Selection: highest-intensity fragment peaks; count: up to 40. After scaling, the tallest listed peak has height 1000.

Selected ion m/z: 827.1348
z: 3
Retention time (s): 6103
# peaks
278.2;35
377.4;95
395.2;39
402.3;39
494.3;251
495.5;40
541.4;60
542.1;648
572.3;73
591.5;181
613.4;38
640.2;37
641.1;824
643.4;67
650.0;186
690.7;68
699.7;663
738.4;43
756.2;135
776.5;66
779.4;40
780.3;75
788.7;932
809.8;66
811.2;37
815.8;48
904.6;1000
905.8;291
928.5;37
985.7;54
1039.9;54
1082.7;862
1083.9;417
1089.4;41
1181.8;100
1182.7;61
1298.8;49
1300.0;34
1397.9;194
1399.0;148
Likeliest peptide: [+229.1629]-VGINYQPPTVVPGGDLAK[+42.0106]VQR
Estimated probability: 99%
Modified residues: a TMT 6/10/11-plex tag on the N-terminus and acetylation on K18
Explained intensity: 83%
Bond coverage: 12 of 20
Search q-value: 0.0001
Measured neutral mass: 2478.383 Da
Marked peaks: y3 at 402.3, y4 at 572.3, y5 at 643.4, y8 at 928.5, y9 at 985.7, y10 at 1082.7, y10(2+) at 542.1, y11 at 1181.8, y11(2+) at 591.5, y12(2+) at 641.1, y15(2+) at 788.7, b4 at 613.4, b5 at 776.5, b6 at 904.6, b10 at 1298.8, b10(2+) at 650.0, b11 at 1397.9, b11(2+) at 699.7, b19(2+) at 1089.4, y6-18 at 738.4, y15-18(2+) at 779.4, y10 13C at 1083.9, b10 13C at 1300.0, b11 13C at 1399.0

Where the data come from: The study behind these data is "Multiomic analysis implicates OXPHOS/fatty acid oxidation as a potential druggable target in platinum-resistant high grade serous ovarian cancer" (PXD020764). The sample originates from Homo sapiens. Conditions of this sample: material: cells; health: high grade serous ovarian cancer; extract: acetyl-lysine peptide enrichment (acetylome); multiplexed conditions: cell line pairs (platinum-sensitive and resistant), carboplatin 8 h, 24 h or vehicle, plus bridge channel. Protein cleavage by trypsin. Mass spectrometer Orbitrap Fusion, fragmentation CID. Expect fragment mass errors of up to 0.5 m/z.